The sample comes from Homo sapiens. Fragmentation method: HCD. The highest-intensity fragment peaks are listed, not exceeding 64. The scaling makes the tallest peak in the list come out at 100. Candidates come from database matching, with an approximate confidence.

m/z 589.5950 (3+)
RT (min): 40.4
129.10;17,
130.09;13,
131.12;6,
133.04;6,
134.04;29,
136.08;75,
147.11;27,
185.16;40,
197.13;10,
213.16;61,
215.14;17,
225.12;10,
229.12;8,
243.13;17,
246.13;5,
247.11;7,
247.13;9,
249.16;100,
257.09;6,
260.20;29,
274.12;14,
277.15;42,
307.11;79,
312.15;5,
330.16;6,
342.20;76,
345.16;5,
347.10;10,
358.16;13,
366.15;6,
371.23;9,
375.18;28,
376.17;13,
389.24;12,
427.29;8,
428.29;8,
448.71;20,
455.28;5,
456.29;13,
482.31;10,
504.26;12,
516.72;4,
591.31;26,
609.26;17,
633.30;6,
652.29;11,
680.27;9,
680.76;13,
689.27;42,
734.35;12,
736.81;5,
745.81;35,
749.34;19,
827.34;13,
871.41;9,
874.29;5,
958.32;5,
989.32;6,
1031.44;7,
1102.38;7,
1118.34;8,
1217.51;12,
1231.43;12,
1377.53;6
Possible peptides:
1) IYIC(+57.02)GEC(+57.02)HTEN(+0.98)EIK | 0.99
Mass error: -1.1 ppm; Matched intensity: 52%; Backbone bonds with an ion: 12 of 13; Precursor neutral mass: 1765.763 Da
Fragment annotation:
  147.11 y1
  260.20 y2
  389.24 y3
  504.26 y4
  633.30 y5
  734.35 y6
  871.41 y7
  1031.44 y8
  1217.51 y10
  609.26 y10++
  1377.53 y11
  689.27 y11++
  745.81 y12++
  827.34 y13++
  277.15 b2
  129.10 y1-H2O
  130.09 y1-NH3
  371.23 y3-H2O
  680.27 y11-H2O++
  736.81 y12-H2O++
  680.76 b11-H2O++
  249.16 a2
  215.14 internal EI-CO
  225.12 internal EI-H2O
  243.13 internal EI
  246.13 internal IC(+57.02)-CO
  274.12 internal IC(+57.02)
  347.10 internal C(+57.02)GE
  358.16 internal N(+0.98)EI
  133.04 imm. C(cam)
  136.08 imm. Y